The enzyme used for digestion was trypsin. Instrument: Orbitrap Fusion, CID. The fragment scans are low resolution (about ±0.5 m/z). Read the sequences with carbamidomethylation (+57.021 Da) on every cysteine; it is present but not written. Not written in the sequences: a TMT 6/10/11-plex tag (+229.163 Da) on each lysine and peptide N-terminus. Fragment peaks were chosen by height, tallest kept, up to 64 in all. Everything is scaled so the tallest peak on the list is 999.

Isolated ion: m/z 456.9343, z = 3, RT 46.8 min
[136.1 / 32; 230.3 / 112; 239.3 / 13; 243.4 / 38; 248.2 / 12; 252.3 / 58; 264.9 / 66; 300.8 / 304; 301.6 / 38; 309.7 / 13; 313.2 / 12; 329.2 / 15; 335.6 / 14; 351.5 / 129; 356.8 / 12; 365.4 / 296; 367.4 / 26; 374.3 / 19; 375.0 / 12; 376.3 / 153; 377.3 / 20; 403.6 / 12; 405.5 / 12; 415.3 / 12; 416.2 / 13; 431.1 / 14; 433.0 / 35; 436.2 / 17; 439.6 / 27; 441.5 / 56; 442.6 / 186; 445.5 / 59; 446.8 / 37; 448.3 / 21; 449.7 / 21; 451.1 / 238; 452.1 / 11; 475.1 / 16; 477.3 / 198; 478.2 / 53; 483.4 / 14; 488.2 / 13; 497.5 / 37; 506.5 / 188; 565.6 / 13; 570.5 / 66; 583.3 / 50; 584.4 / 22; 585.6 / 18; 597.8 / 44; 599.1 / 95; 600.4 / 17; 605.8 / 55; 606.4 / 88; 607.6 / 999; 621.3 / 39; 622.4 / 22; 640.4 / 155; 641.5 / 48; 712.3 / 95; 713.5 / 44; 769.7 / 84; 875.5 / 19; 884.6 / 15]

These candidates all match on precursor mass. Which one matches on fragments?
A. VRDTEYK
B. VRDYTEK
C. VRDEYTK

C, which is VRDEYTK.

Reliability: high, 99%
Assigned peaks:
m/z 136.1: imm Y
m/z 243.4: b(2)^2+
m/z 300.8: b(3)^2+
m/z 365.4: b(4)^2+
m/z 376.3: y(1)
m/z 377.3: y(1) isotope
m/z 442.6: y(5)^2+
m/z 446.8: b(5)^2+
m/z 451.1: prec-H2O^3+
m/z 477.3: y(2)
m/z 478.2: y(2) isotope
m/z 497.5: b(6)^2+
m/z 583.3: b(3)-NH3
m/z 584.4: b(3)-NH3 isotope
m/z 640.4: y(3)
m/z 641.5: y(3) isotope
m/z 712.3: b(4)-NH3
m/z 713.5: b(4)-NH3 isotope
m/z 769.7: y(4)